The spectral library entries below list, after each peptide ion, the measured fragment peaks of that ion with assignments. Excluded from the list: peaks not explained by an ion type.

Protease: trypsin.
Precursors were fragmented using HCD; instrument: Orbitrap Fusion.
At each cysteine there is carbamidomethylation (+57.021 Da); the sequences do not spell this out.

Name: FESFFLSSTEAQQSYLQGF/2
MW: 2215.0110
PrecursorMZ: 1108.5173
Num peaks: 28
166.09 56 y1
223.11 25 y2
249.12 25 a2
277.12 53 b2
299.17 14 LQG internal
328.16 16 AQQ internal
333.15 100 y3-H2O
334.14 25 y3-NH3
346.14 35 b3-H2O
351.16 50 y3
361.15 12 QSY-H2O internal
364.15 32 b3
379.16 15 QSY internal
382.17 33 SFF internal
405.21 9 YLQ internal
447.22 16 y4-NH3
464.25 17 y4
483.22 10 a4
492.24 15 QSYL internal
493.20 33 b4-H2O
495.26 14 SFFL internal
511.22 17 b4
630.29 14 a5
640.27 11 b5-H2O
658.28 14 b5
753.36 13 b6-H2O
771.37 18 b6
858.40 12 b7
Probability: 99%

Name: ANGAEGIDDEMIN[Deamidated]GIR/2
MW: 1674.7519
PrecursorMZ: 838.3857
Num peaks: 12
175.12 78 y1
186.09 32 b2
243.11 74 b3
288.20 22 y2
300.15 29 EGI internal
315.13 21 GAEG internal
345.22 100 y3
460.25 78 y4
948.44 25 y8
1063.47 61 y9
1233.57 55 y11
1362.60 22 y12
Probability: 99%

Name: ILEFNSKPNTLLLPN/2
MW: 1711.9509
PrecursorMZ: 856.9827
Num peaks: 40
183.15 2 LP-CO internal
199.18 10 a2
211.14 2 LP internal
212.10 2 y2-H2O
213.09 10 y2-NH3
215.14 1 TL internal
227.18 9 b2
230.11 100 y2
243.13 2 LE internal
295.14 2 PNT-H2O internal
313.15 3 PNT internal
330.18 1 NSK internal
343.20 10 y3
356.22 5 b3
426.24 3 PNTL internal
503.29 1 b4
539.32 4 PNTLL internal
563.80 2 b10-H2O++
572.80 2 b10++
617.33 2 b5
620.34 2 b11-H2O++
629.35 1 b11++
652.40 5 y6-H2O
704.36 2 b6
814.45 1 b7-H2O
815.43 1 b7-NH3
832.46 3 b7
1126.59 2 b10-H2O
1127.58 2 b10-NH3
1144.60 4 b10
1239.67 2 b11-H2O
1240.67 2 b11-NH3
1257.68 5 b11
1352.75 1 b12-H2O
1353.75 2 b12-NH3
1370.77 6 b12
1455.86 1 a13
1465.84 2 b13-H2O
1466.83 3 b13-NH3
1483.85 6 b13
Probability: 99%

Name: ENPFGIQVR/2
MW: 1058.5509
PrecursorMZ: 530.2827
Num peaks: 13
102.06 13 a1
120.08 65 immonium F
175.12 30 y1
226.08 28 b2-H2O
244.09 23 b2
359.17 14 NPF internal
402.25 30 y3
408.74 94 y7++
470.20 21 b4-H2O
515.33 18 y4
572.35 100 y5
719.42 57 y6
816.47 97 y7
Probability: 99%